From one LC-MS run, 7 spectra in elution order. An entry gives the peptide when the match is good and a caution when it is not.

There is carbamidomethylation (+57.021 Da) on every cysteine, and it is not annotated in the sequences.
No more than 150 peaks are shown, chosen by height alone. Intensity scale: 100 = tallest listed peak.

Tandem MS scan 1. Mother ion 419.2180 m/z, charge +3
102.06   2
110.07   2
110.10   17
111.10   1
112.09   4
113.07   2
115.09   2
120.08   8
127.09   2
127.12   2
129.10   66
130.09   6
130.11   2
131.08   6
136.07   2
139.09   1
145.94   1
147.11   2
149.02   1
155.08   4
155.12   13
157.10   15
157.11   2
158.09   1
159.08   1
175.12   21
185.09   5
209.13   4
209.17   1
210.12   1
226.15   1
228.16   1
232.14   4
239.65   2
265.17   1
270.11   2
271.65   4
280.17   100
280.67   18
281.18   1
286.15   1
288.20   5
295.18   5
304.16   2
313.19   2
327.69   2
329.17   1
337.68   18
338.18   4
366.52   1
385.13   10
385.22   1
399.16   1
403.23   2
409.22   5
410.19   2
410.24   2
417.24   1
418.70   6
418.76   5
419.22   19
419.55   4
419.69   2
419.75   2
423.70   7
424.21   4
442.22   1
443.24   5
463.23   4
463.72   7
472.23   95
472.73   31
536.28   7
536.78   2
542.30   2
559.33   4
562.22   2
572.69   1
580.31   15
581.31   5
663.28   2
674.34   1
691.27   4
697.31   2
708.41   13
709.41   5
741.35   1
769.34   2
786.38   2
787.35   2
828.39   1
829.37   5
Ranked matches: {"(+26.02)-SAKPGDDVRER": 0.80, "none of these": 0.20}
Neutral mass: 1254.632 Da
Assigned peaks:
| m/z | ion |
|---|---|
| 102.06 | Imm-E |
| 112.09 | Imm-R-NH3 |
| 127.09 | int. PG-CO |
| 155.08 | int. PG |
| 157.10 | b3++ |
| 157.11 | y1-H2O+ |
| 158.09 | y1-NH3+ |
| 175.12 | y1+ |
| 185.09 | b2+ |
| 226.15 | int. KP |
| 270.11 | int. PGD |
| 271.65 | y4-NH3++ |
| 280.17 | y4++ |
| 280.67 | y4++ isotope |
| 286.15 | y2-H2O+ |
| 295.18 | b3-H2O+ |
| 304.16 | y2+ |
| 313.19 | b3+ |
| 329.17 | y5-NH3++ |
| 337.68 | y5++ |
| 338.18 | y5++ isotope |
| 385.13 | int. PGDD |
| 385.22 | int. VRE |
| 410.24 | b4+ |
| 419.22 | parent+++ |
| 419.55 | parent+++ isotope |
| 423.70 | y7++ |
| 424.21 | y7++ isotope |
| 443.24 | y3-NH3+ |
| 463.23 | y8-H2O++ |
| 463.72 | y8-NH3++ |
| 472.23 | y8++ |
| 472.73 | y8++ isotope |
| 536.28 | y9++ |
| 536.78 | y9++ isotope |
| 542.30 | y4-NH3+ |
| 559.33 | y4+ |
| 697.31 | b7+ |
| 829.37 | y7-NH3+ |

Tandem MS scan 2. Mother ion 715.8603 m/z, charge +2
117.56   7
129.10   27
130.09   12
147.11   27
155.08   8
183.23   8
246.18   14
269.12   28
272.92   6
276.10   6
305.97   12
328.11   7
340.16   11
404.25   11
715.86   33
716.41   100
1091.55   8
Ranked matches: {"(+26.02)-AGNASKDEIDSAVK": 0.40, "none of these": 0.60}
Neutral mass: 1429.706 Da
Assigned peaks:
| m/z | ion |
|---|---|
| 129.10 | y1-H2O+ |
| 130.09 | y1-NH3+ |
| 147.11 | y1+ |
| 155.08 | b2+ |
| 246.18 | y2+ |
| 269.12 | b3+ |
| 340.16 | b4+ |
| 404.25 | y4+ |
| 715.86 | parent++ |
| 1091.55 | y10+ |

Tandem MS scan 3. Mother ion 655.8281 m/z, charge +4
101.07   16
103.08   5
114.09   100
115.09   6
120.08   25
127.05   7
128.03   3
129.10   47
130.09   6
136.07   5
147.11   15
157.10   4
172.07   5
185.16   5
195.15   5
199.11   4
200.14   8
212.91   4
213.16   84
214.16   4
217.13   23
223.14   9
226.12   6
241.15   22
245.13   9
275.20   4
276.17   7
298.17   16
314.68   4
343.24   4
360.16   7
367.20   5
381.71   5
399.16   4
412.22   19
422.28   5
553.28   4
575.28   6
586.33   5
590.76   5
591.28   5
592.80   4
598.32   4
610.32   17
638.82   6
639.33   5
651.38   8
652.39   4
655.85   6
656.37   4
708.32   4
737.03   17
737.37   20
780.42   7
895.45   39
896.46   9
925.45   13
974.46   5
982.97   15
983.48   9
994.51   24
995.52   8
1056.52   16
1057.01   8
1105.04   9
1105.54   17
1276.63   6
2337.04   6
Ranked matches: {"(+42.01)-VVGNPFDSKTEQGPQVDETQFKK": 0.85, "none of these": 0.15}
Calculated mass: 2619.2817 Da
Precursor mass error: +0.6 ppm
Protein's organism: Homo sapiens
Neutral mass: 2619.283 Da
Order not fixed by the main ion series: V1-V2, S8-Q12, P14-Q15, T19-Q20
Assigned peaks:
| m/z | ion |
|---|---|
| 101.07 | Imm-Q |
| 114.09 | a1+ |
| 120.08 | Imm-F |
| 129.10 | y1-H2O+ |
| 130.09 | y1-NH3+ |
| 147.11 | y1+ |
| 157.10 | int. VG |
| 172.07 | int. GN |
| 213.16 | a2+ |
| 214.16 | a2+ isotope |
| 223.14 | b2-H2O+ |
| 226.12 | int. PQ |
| 241.15 | b2+ |
| 275.20 | y2+ |
| 298.17 | b3+ |
| 360.16 | int. PFD |
| 381.71 | y6-H2O++ |
| 412.22 | b4+ |
| 422.28 | y3+ |
| 553.28 | y9-NH3++ |
| 575.28 | int. PFDSK |
| 610.32 | y10++ |
| 638.82 | y11++ |
| 651.38 | y5+ |
| 652.39 | y5+ isotope |
| 737.03 | y19+++ |
| 737.37 | y19+++ isotope |
| 780.42 | y6+ |
| 895.45 | y7+ |
| 896.46 | y7+ isotope |
| 925.45 | y16++ |
| 974.46 | y17-NH3++ |
| 982.97 | y17++ |
| 983.48 | y17++ isotope |
| 994.51 | y8+ |
| 1056.52 | y18++ |
| 1057.01 | y18++ isotope |
| 1105.04 | y19++ |
| 1105.54 | y9-NH3+ |
| 1276.63 | y11+ |

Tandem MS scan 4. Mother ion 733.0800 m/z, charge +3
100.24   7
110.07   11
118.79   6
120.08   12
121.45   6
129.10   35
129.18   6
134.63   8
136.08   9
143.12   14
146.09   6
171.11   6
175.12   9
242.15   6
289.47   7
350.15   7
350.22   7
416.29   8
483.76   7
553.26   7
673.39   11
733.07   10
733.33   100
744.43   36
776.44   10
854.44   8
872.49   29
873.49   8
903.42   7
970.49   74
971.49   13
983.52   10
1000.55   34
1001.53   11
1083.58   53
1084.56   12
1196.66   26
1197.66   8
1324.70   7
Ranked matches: {"AVGVRLDSGDLLQQAQEIRK as its M+1 isotope": 0.90}
Calculated mass: 2195.2022 Da
Protein's organism: Homo sapiens
Neutral mass: 2196.218 Da (M+1 peak)
Order not fixed by the main ion series: A1-V2, G3-D10, Q16-E17, I18-K20
Assigned peaks:
| m/z | ion |
|---|---|
| 129.10 | y1-H2O+ |
| 143.12 | a2+ |
| 171.11 | b2+ |
| 242.15 | int. LQ |
| 416.29 | y3+ |
| 673.39 | y5+ |
| 744.43 | y6+ |
| 872.49 | y7+ |
| 873.49 | y7+ isotope |
| 970.49 | b10+ |
| 983.52 | y8-NH3+ |
| 1000.55 | y8+ |
| 1083.58 | b11+ |
| 1196.66 | b12+ |
| 1197.66 | b12+ isotope |
| 1324.70 | b13+ |

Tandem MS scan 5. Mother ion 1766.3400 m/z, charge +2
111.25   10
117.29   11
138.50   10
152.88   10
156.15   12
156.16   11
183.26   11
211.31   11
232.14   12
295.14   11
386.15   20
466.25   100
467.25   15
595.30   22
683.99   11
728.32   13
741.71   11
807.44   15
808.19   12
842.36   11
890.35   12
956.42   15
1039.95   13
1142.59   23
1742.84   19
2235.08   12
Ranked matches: {"LDPQCWGVNVQPYSGSPANFAVYTALVEPHGR as its M+2 isotope": 0.20, "LDPQCWGVN(+0.98)VQPYSGSPANFAVYTALVEPHGR as its M+1 isotope": 0.15, "LDPQCWGVNVQPYSGSPAN(+0.98)FAVYTALVEPHGR as its M+1 isotope": 0.15, "LDPQCWGVNVQ(+0.98)PYSGSPANFAVYTALVEPHGR as its M+1 isotope": 0.10, "none of these": 0.40}
Neutral mass: 3530.665 Da (M+2 peak)
Assigned peaks, taking the likeliest candidate:
| m/z | ion |
|---|---|
| 232.14 | y2+ |
| 386.15 | int. PQC |
| 466.25 | y4+ |
| 467.25 | y4+ isotope |
| 595.30 | y5+ |
| 807.44 | y7+ |
| 956.42 | b8+ |
| 1142.59 | y10+ |

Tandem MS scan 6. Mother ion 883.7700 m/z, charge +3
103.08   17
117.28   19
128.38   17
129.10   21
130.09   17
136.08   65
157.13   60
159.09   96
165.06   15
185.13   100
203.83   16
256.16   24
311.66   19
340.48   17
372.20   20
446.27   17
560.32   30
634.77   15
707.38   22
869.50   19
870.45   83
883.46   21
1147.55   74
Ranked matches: {"LAAWGKELMEGSDLNYYFNWIK as its M+1 isotope": 0.90}
Calculated mass: 2647.2781 Da
Protein's organism: Homo sapiens
Neutral mass: 2648.288 Da (M+1 peak)
Order not fixed by the main ion series: L1-A2, W4-L8, M9-L14, N15-Y16, W20-K22
Assigned peaks:
| m/z | ion |
|---|---|
| 129.10 | y1-H2O+ |
| 130.09 | y1-NH3+ |
| 136.08 | Imm-Y |
| 157.13 | a2+ |
| 159.09 | Imm-W |
| 185.13 | b2+ |
| 256.16 | b3+ |
| 372.20 | int. WGK |
| 446.27 | y3+ |
| 560.32 | y4+ |
| 707.38 | y5+ |
| 869.50 | b8+ |
| 870.45 | y6+ |
| 1147.55 | y8+ |

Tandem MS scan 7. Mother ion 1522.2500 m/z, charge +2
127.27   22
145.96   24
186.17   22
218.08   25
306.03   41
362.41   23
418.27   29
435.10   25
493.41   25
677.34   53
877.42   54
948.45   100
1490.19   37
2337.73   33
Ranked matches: {"Q(-17.03)FAPIHAEAPEFM(+15.99)EMSVEQEILVTGIK": 0.20, "Q(-17.03)FAPIHAEAPEFMEM(+15.99)SVEQEILVTGIK": 0.15, "none of these": 0.65}
Neutral mass: 3042.485 Da
Assigned peaks, taking the likeliest candidate:
| m/z | ion |
|---|---|
| 418.27 | y4+ |
| 677.34 | b6+ |
| 877.42 | b8+ |
| 948.45 | b9+ |

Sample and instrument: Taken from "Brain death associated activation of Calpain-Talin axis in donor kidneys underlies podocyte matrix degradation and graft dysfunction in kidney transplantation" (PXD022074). This one is from Homo sapiens. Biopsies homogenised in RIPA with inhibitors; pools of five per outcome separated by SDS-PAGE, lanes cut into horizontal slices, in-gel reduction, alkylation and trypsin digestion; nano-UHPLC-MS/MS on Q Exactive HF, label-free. Sample details: run type: fraction series; material: kidney cortex biopsy, pooled; fraction: gel slice 13. Proteins were subjected to digestion with trypsin. The data come from Q Exactive HF.